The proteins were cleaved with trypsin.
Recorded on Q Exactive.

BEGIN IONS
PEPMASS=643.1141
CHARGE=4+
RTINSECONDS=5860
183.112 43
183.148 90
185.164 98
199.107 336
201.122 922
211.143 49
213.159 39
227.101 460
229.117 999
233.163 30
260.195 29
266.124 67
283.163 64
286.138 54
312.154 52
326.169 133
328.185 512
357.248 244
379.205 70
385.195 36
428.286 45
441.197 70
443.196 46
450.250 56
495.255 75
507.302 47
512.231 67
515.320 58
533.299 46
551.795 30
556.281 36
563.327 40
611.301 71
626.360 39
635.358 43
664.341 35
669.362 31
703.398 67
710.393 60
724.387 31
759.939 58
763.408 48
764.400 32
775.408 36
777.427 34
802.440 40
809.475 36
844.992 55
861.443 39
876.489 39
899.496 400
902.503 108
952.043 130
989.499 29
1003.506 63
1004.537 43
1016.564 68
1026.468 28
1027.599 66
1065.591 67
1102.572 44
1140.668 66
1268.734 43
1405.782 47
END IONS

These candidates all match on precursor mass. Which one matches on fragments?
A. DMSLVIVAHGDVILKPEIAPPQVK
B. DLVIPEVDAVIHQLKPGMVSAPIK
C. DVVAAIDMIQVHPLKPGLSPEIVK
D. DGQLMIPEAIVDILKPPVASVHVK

DLVIPEVDAVIHQLKPGMVSAPIK, listed as B. Matched ions (b and y): 0 for A, 21 for B, 0 for C and 0 for D.

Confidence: 0.99
Peaks accounted for: 183.148 int(IP-CO) | 185.164 int(LV-CO) | 199.107 int(PE-CO) | 201.122 a2 | 211.143 int(IP) | 213.159 int(LV) | 227.101 int(PE) | 229.117 b2 | 260.195 y2 | 266.124 int(HQ) | 286.138 int(VDA) | 326.169 int(PEV) | 328.185 b3 | 357.248 y3 | 379.205 int(IHQ) | 428.286 y4 | 441.197 int(PEVD) | 450.250 y9^2+ | 507.302 int(HQLK) | 512.231 int(PEVDA) | 515.320 y5 | 611.301 int(PEVDAV) | 626.360 y12-NH3^2+ | 703.398 y13^2+ | 710.393 y20^3+ | 759.939 y14^2+ | 763.408 b14-NH3^2+ | 802.440 y8 | 809.475 y15^2+ | 844.992 y16^2+ | 899.496 y9 | 902.503 y17^2+ | 952.043 y18^2+ | 1016.564 y19^2+ | 1027.599 y10 | 1140.668 y11 | 1268.734 y12 | 1405.782 y13